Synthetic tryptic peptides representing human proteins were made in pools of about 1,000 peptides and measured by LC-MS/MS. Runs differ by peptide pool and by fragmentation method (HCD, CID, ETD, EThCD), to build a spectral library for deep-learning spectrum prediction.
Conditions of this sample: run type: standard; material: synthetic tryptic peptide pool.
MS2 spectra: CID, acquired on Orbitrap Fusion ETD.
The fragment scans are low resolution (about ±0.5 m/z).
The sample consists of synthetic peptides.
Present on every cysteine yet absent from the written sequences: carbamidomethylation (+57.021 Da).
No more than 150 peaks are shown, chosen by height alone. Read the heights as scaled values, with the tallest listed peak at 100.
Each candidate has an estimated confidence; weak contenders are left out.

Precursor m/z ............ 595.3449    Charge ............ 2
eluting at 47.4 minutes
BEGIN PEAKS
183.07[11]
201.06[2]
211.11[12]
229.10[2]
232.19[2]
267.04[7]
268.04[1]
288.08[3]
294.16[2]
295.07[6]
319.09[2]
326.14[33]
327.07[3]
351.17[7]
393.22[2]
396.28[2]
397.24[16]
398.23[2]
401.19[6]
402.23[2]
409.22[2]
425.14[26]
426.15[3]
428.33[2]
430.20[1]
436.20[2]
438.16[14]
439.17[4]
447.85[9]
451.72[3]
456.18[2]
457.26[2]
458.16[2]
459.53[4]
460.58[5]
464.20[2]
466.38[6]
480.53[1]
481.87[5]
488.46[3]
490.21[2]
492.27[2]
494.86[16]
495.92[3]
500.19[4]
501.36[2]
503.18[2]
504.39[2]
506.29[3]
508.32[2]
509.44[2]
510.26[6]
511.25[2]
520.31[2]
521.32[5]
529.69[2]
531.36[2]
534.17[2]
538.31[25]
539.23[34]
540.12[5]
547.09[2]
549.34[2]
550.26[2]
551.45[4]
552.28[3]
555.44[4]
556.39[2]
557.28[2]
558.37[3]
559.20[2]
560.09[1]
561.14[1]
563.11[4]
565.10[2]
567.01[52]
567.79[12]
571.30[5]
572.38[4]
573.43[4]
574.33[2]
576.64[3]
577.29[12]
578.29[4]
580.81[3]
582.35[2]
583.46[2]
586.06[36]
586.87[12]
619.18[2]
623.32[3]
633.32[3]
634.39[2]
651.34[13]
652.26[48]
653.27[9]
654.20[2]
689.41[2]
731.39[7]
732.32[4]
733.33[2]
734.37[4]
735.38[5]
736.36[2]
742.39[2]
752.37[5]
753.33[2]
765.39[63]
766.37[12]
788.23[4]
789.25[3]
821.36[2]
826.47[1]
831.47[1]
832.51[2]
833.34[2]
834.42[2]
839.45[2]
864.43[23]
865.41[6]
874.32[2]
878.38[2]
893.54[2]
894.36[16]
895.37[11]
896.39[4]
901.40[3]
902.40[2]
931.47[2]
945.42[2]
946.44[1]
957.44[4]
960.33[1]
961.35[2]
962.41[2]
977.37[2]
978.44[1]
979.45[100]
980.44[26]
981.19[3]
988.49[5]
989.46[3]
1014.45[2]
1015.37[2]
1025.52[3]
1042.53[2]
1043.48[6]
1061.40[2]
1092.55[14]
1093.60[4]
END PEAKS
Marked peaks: 351.17: y3 +GFK | 438.16: y4 +S | 539.23: y5 +T | 652.26: y6 +L | 765.39: y7 +L | 864.43: y8 +V | 979.45: y9 +D | 1092.55: y10 +L | 211.11: b2 +PL | 326.14: b3 +D | 425.14: b4 +V | 538.31: b5 +L | 651.34: b6 +L | 752.37: b7 +T | 839.45: b8 +S | 1043.48: b10 +GF | 962.41: y9-NH3 | 520.31: b5-H2O | 633.32: b6-H2O | 734.37: b7-H2O | 821.36: b8-H2O | 1025.52: b10-H2O | 183.07: a2 | 397.24: a4 | 586.06: parent-H2O^2 | 426.15: b4 iso1 | 439.17: y4 iso1 | 540.12: y5 iso1 | 653.27: y6 iso1 | 753.33: b7 iso1 | 766.37: y7 iso1 | 865.41: y8 iso1 | 980.44: y9 iso1 | 1093.60: y10 iso1
Leading candidate: PLDVLLTSGFK (confidence 99%)
Mods: none
Cleavages seen: 9 of 10
Measured neutral mass: 1188.675 Da
Order taken from the database: G9-F10